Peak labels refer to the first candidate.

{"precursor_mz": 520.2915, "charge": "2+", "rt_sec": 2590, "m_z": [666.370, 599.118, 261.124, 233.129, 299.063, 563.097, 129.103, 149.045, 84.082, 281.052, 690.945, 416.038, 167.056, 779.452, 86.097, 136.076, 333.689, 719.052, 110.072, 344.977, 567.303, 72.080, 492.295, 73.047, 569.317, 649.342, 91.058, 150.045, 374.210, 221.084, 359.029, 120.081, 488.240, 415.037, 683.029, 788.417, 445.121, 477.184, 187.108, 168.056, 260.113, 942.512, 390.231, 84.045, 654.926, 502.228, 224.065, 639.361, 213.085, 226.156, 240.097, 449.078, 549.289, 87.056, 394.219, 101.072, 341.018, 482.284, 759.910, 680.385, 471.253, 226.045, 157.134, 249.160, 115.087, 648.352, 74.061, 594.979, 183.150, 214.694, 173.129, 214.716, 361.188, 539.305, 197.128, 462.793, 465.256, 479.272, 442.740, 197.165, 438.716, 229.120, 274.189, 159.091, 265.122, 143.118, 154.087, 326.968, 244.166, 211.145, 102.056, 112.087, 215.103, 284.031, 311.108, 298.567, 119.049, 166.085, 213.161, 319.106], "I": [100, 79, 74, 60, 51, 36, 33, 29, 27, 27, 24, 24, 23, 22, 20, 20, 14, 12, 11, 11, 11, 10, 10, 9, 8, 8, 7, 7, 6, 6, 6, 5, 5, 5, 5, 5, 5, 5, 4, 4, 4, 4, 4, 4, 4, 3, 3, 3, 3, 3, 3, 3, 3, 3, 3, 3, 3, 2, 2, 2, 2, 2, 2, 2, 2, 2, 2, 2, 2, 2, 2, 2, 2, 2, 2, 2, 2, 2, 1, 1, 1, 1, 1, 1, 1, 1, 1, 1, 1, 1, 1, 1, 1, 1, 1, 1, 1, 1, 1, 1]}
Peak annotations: 274.189 -> y2 +RV, 482.284 -> y4 +AH, 569.317 -> y5 +S, 666.370 -> y6 +P, 333.689 -> y6^2, 779.452 -> y7 +L, 390.231 -> y7^2, 942.512 -> y8 +Y, 261.124 -> b2 +PY, 374.210 -> b3 +L, 394.219 -> y3-NH3, 465.256 -> y4-NH3, 649.342 -> y6-NH3, 233.129 -> a2, 549.289 -> internal PSAHR, 72.080 -> immonium V, 86.097 -> immonium L/I, 110.072 -> immonium H, 112.087 -> immonium R-NH3, 136.076 -> immonium Y
Proposed sequence: PYLPSAHRV - very high
Theoretical neutral mass: 1038.5611 Da
Error: +7.1 ppm
Bonds covered: 6 of 8
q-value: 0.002
Precursor neutral mass: 1038.568 Da
Order taken from the database: A6-H7, R8-V9

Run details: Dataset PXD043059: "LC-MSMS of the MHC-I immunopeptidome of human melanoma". The analysed material came from Homo sapiens. Recorded for this sample: extract: MHC class I immunoprecipitated peptides. The analysis was done without digesting the sample with a protease. The experiment used orbitrap as its mass spectrometer.